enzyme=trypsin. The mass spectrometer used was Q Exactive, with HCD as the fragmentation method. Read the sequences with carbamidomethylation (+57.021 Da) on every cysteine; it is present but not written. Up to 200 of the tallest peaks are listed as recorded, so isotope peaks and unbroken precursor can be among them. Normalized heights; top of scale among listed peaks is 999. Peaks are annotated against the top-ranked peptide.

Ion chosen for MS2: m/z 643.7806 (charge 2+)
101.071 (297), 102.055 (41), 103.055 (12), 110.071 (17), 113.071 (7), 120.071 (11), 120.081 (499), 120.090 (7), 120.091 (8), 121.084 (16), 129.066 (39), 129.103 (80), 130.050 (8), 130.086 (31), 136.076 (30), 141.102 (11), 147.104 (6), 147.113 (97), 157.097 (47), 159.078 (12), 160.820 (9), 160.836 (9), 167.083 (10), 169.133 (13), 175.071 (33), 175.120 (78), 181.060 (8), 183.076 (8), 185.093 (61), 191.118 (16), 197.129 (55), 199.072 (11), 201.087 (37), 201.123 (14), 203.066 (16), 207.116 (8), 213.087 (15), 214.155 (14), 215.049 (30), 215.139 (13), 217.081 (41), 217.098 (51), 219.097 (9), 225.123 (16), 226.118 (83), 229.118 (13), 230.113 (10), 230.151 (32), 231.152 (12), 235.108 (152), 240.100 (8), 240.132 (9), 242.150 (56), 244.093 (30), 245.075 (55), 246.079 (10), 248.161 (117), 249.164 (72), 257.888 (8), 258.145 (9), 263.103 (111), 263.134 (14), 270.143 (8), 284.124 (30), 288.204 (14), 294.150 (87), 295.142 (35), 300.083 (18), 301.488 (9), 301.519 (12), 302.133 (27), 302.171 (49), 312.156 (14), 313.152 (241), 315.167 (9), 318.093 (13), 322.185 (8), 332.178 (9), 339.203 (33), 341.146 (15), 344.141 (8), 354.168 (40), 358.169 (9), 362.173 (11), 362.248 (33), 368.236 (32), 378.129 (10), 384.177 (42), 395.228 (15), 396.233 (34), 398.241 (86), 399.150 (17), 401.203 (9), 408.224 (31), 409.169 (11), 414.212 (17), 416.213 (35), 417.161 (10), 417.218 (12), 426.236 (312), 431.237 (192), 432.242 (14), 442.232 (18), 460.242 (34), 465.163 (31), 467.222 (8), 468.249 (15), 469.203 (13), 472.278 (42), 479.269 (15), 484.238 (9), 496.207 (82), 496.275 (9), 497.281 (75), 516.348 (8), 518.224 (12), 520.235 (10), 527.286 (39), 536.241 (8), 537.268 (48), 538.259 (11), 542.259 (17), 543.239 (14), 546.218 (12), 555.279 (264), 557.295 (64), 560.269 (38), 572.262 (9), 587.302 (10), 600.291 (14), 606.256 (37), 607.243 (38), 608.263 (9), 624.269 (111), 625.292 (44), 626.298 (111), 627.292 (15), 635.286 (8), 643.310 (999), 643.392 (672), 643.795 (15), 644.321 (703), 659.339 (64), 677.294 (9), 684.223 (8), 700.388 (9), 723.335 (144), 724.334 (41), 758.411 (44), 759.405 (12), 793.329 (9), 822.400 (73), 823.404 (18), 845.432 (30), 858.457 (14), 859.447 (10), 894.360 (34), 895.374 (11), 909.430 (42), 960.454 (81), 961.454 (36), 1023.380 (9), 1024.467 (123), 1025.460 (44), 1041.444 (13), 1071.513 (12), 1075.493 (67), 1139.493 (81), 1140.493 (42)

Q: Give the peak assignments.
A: y1 147.113, y2 294.150, y3 409.169, y4 496.207, y5 624.269, y6 723.335, y6^2+ 362.173, y7 822.400, y8 909.430, y9 1024.467, y10 1139.493, b2 263.103, b3 378.129, b4 465.163, y1-H2O 129.103, y1-NH3 130.086, y2-CH4SO 230.151, y5-CH4SO 560.269, y5-H2O 606.256, y5-NH3 607.243, y6-CH4SO 659.339, y7-CH4SO 758.411, y10-CH4SO 1075.493, b5-H2O 546.218, a2 235.108, DSV-H2O internal 284.124, DDS-H2O internal 300.083, DSV internal 302.133, VQS internal 315.167, DDS internal 318.093, DSVV internal 401.203, DDSV internal 417.161, imm(Q) 101.071, imm(F) 120.081, imm(F) isotope 121.084, y2-CH4SO isotope 231.152, y6 isotope 724.334, y7 isotope 823.404, y10 isotope 1140.493

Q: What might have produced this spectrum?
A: FDDSVVQSDM[Oxidation]K [99%]

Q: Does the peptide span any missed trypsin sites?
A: Missed cleavages: none.